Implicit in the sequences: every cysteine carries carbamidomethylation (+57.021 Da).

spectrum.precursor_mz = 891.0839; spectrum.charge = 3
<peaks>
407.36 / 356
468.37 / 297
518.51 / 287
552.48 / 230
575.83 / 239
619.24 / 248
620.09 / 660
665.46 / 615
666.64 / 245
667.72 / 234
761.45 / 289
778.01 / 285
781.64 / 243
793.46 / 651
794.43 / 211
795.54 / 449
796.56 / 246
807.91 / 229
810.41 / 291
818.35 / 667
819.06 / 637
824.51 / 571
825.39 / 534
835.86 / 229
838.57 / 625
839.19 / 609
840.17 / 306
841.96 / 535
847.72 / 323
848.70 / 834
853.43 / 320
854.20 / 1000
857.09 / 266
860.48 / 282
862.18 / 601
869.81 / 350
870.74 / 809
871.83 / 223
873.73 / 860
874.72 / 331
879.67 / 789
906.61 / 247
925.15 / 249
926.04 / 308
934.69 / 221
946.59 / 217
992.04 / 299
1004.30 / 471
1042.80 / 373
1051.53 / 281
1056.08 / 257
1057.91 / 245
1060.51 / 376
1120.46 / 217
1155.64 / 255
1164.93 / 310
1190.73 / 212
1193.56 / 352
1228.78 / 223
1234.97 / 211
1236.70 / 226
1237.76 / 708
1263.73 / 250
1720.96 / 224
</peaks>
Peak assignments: no assignments
Possible identities: unassigned

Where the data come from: Source species: Mus musculus. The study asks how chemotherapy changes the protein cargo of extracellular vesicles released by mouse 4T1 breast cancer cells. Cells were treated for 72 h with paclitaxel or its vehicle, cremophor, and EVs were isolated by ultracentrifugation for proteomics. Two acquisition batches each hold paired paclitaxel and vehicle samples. Sample conditions: strain: 4T1; material: extracellular vesicles; treatment: vehicle (cremophor); time: 72 h; medium: EV-depleted medium with 5% FBS. Note that the instrument was LTQ Orbitrap Elite. Fragment tolerance: 0.5 m/z.